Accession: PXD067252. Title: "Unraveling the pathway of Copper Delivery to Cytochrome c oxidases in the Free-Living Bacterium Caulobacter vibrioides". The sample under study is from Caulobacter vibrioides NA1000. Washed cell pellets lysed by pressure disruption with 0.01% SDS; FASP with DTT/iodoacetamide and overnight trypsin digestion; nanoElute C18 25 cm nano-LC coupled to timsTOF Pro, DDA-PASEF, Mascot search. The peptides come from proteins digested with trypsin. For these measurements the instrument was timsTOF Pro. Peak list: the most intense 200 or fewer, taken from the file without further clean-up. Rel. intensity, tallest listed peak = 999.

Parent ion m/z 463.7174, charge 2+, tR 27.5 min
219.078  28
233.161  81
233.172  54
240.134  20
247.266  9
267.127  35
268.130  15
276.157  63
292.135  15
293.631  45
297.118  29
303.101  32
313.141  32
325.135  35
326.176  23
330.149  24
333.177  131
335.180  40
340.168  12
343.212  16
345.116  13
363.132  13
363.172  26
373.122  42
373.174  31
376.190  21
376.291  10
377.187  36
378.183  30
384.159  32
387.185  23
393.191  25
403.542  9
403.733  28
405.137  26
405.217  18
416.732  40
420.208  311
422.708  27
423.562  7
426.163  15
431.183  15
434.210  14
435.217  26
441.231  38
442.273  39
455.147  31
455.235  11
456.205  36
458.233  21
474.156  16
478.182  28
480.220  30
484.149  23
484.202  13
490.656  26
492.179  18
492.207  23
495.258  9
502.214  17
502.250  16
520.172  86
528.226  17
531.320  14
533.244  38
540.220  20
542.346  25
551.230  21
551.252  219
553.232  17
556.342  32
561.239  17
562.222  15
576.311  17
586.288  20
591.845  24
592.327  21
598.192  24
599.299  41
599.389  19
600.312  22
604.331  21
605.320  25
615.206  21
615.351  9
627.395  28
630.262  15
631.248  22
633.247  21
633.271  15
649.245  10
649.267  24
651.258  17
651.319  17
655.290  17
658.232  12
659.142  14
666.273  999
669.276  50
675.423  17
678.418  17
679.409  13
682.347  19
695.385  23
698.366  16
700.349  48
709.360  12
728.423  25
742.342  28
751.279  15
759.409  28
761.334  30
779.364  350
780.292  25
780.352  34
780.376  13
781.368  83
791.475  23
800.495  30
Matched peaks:
int(MS): 219.078
a2: 233.161
y5-H2O²⁺: 267.127
y2: 276.157
y6-NH3²⁺: 325.135
y3: 333.177
b3: 376.190
y4: 420.208
y5-H2O: 533.244
y5: 551.252
b6-H2O: 633.271
y6-NH3: 649.245
y6: 666.273
y7: 779.364
Interpretation: FLDMSGEK
Probability: 0.99
Chemical formula: C40H63N9O14S
Calculated monoisotopic mass: 925.4215 Da
Backbone bonds with an ion: 6 of 7
Source protein: Cysteine--tRNA ligase (cysS, B8GZS3)
Residues: 262-269
Organism: Caulobacter vibrioides
Cleavage: one end was not made by the enzyme
Order not shown by the fragments: E7-K8